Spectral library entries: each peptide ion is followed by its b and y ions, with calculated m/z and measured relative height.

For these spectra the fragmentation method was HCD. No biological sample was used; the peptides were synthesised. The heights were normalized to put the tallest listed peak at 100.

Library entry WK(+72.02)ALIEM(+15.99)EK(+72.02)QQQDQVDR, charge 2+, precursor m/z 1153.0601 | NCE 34
• [175.119]=41 y1
• [290.146]=21 y2
• [387.203]=69 b2
• [389.214]=11 y3
• [458.240]=100 b3
• [517.273]=38 y4
• [571.324]=29 b4
• [632.300]=22 y5
• [684.408]=9 b5
• [760.358]=22 y6
• [888.417]=24 y7
• [1016.476]=30 y8
• [1089.529]=5 b8
• [1216.592]=28 y9
• [1345.634]=21 y10
• [1492.670]=11 y11
• [1621.712]=19 y12
• [1734.796]=13 y13
• [1847.880]=4 y14
• [1918.917]=6 y15

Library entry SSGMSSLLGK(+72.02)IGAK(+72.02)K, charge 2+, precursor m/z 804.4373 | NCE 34
• [147.113]=100 y1
• [175.071]=8 b2
• [232.093]=33 b3
• [347.229]=74 y2
• [363.133]=7 b4
• [418.266]=13 y3
• [475.287]=55 y4
• [588.372]=45 y5
• [788.488]=19 y6
• [845.509]=77 y7
• [958.593]=45 y8
• [1071.677]=22 y9
• [1158.709]=21 y10
• [1245.741]=22 y11

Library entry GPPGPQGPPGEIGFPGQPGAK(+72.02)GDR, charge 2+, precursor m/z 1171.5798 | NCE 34
• [155.081]=22 b2
• [175.119]=19 y1
• [347.167]=27 y3
• [547.283]=40 y4
• [618.321]=100 y5
• [1385.685]=5 b15
• [1500.744]=27 y14

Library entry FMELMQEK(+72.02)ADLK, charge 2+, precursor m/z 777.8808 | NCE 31
• [147.113]=71 y1
• [260.197]=27 y2
• [279.116]=80 b2
• [375.224]=44 y3
• [408.159]=96 b3
• [446.261]=24 y4
• [517.763]=6 y8^2
• [521.243]=38 b4
• [555.254]=11 b8^2
• [646.377]=24 y5
• [648.286]=4 b10^2
• [652.283]=8 b5
• [704.347]=18 y11^2
• [775.420]=28 y6
• [903.478]=51 y7
• [1034.519]=100 y8
• [1147.603]=58 y9
• [1276.645]=27 y10

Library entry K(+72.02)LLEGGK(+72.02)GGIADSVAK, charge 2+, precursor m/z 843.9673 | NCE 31
• [147.113]=18 y1
• [218.150]=24 y2
• [314.207]=100 b2
• [317.218]=13 y3
• [404.250]=21 y4
• [427.292]=65 b3
• [509.282]=1 y10^2
• [519.277]=9 y5
• [537.793]=2 y11^2
• [556.334]=15 b4
• [566.304]=2 y12^2
• [590.314]=22 y6
• [670.377]=7 b6
• [685.862]=1 b13^2
• [703.398]=7 y7
• [743.909]=1 y15^2
• [760.420]=8 y8
• [817.441]=32 y9
• [870.493]=11 b7
• [927.515]=1 b8
• [984.536]=1 b9
• [1017.557]=2 y10
• [1074.579]=12 y11
• [1097.620]=2 b10
• [1131.600]=55 y12
• [1260.643]=26 y13
• [1283.684]=1 b12
• [1373.727]=40 y14
• [1486.811]=3 y15

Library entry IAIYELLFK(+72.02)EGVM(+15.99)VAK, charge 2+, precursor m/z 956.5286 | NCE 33
• [147.113]=28 y1
• [185.128]=100 b2
• [218.150]=37 y2
• [298.213]=62 b3
• [317.218]=24 y3
• [461.276]=26 b4
• [464.254]=54 y4
• [563.322]=20 y5
• [590.318]=88 b5
• [605.331]=4 y10^2
• [620.344]=65 y6
• [703.403]=52 b6
• [749.386]=59 y7
• [816.487]=4 b7
• [949.502]=53 y8
• [963.555]=6 b8
• [1096.571]=98 y9
• [1163.671]=3 b9
• [1209.655]=50 y10
• [1322.739]=24 y11
• [1451.781]=19 y12
• [1614.845]=12 y13

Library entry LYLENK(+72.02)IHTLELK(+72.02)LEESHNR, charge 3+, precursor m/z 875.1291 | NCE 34
• [175.119]=36 y1
• [277.155]=100 b2
• [289.162]=16 y2
• [386.173]=5 y6^2
• [390.239]=10 b3
• [426.221]=14 y3
• [442.715]=5 y7^2
• [513.253]=47 y4
• [519.281]=4 b4
• [542.773]=7 y8^2
• [592.819]=3 b9^2
• [633.324]=5 b5
• [642.295]=51 y5
• [713.882]=3 b11^2
• [770.902]=4 y12^2
• [771.338]=80 y6
• [833.440]=6 b6
• [839.431]=27 y13^2
• [884.422]=99 y7
• [895.973]=9 y14^2
• [996.031]=13 y15^2
• [1053.053]=28 y16^2
• [1084.538]=49 y8
• [1117.574]=27 y17^2
• [1174.116]=44 y18^2
• [1184.631]=7 b9
• [1197.622]=38 y9
• [1255.648]=13 y19^2
• [1297.715]=4 b10
• [1326.665]=40 y10
• [1426.758]=16 b11
• [1439.749]=32 y11
• [1539.842]=10 b12
• [1540.797]=45 y12
• [1677.855]=42 y13
• [1790.940]=8 y14

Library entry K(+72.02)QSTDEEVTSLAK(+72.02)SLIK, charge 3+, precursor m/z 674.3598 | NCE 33
• [147.113]=60 y1
• [260.197]=73 y2
• [329.182]=31 b2
• [373.281]=8 y3
• [416.214]=8 b3
• [422.779]=6 y7^2
• [445.691]=6 b7^2
• [460.313]=30 y4
• [495.225]=10 b8^2
• [516.819]=3 y9^2
• [517.262]=3 b4
• [545.749]=7 b9^2
• [632.289]=21 b5
• [660.429]=33 y5
• [731.466]=100 y6
• [761.331]=21 b6
• [844.550]=27 y7
• [890.374]=74 b7
• [931.582]=47 y8
• [989.442]=11 b8
• [1032.630]=52 y9
• [1131.698]=4 y10

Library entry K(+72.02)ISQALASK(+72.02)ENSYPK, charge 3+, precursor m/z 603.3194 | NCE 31
• [147.113]=30 y1
• [201.123]=100 b3^2
• [244.166]=76 y2
• [300.671]=5 b5^2
• [304.656]=1 y5^2
• [314.207]=20 b2
• [357.213]=6 b6^2
• [392.732]=4 b7^2
• [407.229]=14 y3
• [494.261]=10 y4
• [512.751]=6 y8^2
• [529.298]=18 b4
• [600.335]=85 b5
• [608.304]=16 y5
• [701.365]=15 b12^2
• [713.419]=14 b6
• [737.346]=31 y6
• [747.875]=1 y13^2
• [784.456]=11 b7
• [871.488]=3 b8
• [1024.495]=36 y8
• [1095.532]=24 y9
• [1208.616]=3 y10
• [1279.653]=5 y11

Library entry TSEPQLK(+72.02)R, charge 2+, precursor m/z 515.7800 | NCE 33
• [175.119]=29 y1
• [189.087]=16 b2
• [357.219]=47 y5^2
• [375.235]=10 y2
• [488.319]=23 y3
• [616.378]=16 y4
• [713.430]=100 y5
• [842.473]=15 y6
• [929.505]=3 y7